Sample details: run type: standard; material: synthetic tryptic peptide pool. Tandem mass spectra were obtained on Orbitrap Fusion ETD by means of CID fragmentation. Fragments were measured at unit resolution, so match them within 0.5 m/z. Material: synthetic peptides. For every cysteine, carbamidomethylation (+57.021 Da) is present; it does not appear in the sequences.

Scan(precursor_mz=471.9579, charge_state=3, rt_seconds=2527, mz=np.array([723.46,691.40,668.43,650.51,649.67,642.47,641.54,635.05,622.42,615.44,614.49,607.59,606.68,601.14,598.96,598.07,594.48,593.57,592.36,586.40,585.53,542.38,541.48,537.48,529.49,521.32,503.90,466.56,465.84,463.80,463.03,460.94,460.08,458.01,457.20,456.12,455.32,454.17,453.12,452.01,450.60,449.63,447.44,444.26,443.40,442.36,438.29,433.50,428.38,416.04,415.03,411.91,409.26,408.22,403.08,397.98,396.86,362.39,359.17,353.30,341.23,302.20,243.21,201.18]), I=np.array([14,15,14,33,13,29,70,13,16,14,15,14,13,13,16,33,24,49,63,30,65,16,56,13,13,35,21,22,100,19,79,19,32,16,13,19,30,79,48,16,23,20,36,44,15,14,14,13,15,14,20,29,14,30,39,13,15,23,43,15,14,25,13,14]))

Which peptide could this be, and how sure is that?
PVRGVLTVALFNK (99%)

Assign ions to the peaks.
362.39 b(7)++, 396.86 y(7)++, 408.22 y(3)+, 411.91 b(8)++, 447.44 b(9)++, 453.12 y(8)++, 503.90 b(10)++, 521.32 y(4)+, 592.36 y(5)+, 622.42 b(6)+, 691.40 y(6)+, 723.46 b(7)+